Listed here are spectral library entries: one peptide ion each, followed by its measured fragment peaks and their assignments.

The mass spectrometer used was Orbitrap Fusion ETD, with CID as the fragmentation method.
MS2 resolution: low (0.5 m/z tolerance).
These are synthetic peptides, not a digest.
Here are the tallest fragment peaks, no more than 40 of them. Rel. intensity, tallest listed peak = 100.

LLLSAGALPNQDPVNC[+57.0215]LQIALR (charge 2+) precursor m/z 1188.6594
359.2 4 y3
382.2 4
495.3 11
581.4 4
600.4 3 y5
608.4 14 b7-H2O
609.4 4 b7-H2O iso1
626.4 8 b7
694.4 4
713.4 3 y6
721.5 10 b8-H2O
722.5 3
739.5 11 b8
740.6 5 b8 iso1
819.6 9 y14^2+
873.5 4 y7
876.2 8 y15^2+
940.3 5 y17^2+
975.8 5
987.5 8 y8
988.6 3 y8 iso1
1019.3 6 y19^2+
1075.8 6 y20^2+
1078.6 4 b11
1166.7 4 y10-NH3
1170.8 3
1171.7 4
1183.7 4 y10
1298.6 10 y11
1299.6 6 y11 iso1
1389.7 3 b14
1426.8 3 y12
1620.9 5 y14-NH3
1637.9 100 y14
1638.8 84 y14 iso1
1639.8 17
1750.9 9 y15
1751.9 10 y15 iso1
1752.8 3
1879.9 3
Confidence in the match: high, 99%

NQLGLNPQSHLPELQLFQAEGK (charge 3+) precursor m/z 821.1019
243.1 4 b2
356.2 8 b3
404.2 4 y4
602.0 4
630.6 8 y11^2+
640.3 4 b6
679.4 18 y6
680.4 5 y6 iso1
715.0 5 b13^2+
771.7 11 b14^2+
792.4 11 y7
793.4 5 y7 iso1
803.5 6
809.8 13
835.7 8 b15^2+
883.3 5
884.1 4
892.3 22 b16^2+
893.1 4
911.8 36 y16^2+
912.6 6
920.5 8 y8
965.8 7 b17^2+
968.7 31 y17^2+
969.6 8
1025.3 14 y18^2+
1029.8 11 b18^2+
1030.6 4
1033.6 4 y9
1044.9 4
1053.8 100 y19^2+
1054.7 27
1065.4 8 b19^2+
1101.8 5
1110.3 100 y20^2+
1111.1 31
1129.9 19 b20^2+
1130.7 8
1259.7 9 y11
1260.6 5 y11 iso1
Confidence in the match: high, 99%